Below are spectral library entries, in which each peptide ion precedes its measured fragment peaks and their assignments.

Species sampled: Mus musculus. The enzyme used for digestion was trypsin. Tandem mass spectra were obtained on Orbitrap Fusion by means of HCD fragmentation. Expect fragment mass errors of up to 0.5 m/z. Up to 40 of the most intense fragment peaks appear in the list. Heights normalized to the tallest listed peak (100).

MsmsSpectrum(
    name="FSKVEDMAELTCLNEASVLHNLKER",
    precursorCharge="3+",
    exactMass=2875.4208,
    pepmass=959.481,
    peaks={1208.37: (100, "y21++"), 1257.94: (67, "y22++"), 1209.19: 60, 881.78: (59, "y23+++"), 1143.81: (56, "y20++"), 129.09: 55, 1020.80: (50, "y18++"), 1086.27: (44, "y19++"), 462.27: (42, "b4+"), 796.49: (37, "y6+"), 1144.80: 33, 985.25: (33, "y17++"), 909.49: (32, "y7+"), 954.27: 31, 920.67: (31, "y16++"), 1258.75: 30, 864.17: (24, "y15++"), 1095.66: (23, "y9+"), 1087.21: 21, 1199.25: (21, "y21-H2O++"), 1166.73: (20, "y10+ or b21++"), 813.61: (20, "y14++"), 363.18: (18, "b3+"), 444.21: (18, "b4-H2O+"), 216.11: 16, 591.35: (15, "b5+"), 659.38: (15, "y5+"), 706.25: (15, "b6+"), 1021.60: 14, 1200.07: 14, 1096.57: (13, "y9+ iso1"), 175.09: (13, "y1+"), 463.29: (13, "b4+ iso1"), 1126.71: 13, 398.83: (12, "y6++"), 1160.27: 12, 797.41: (12, "y6+ iso1"), 648.36: (11, "y11++"), 455.27: 10, 584.13: (10, "y10++")}
)
Confidence: secure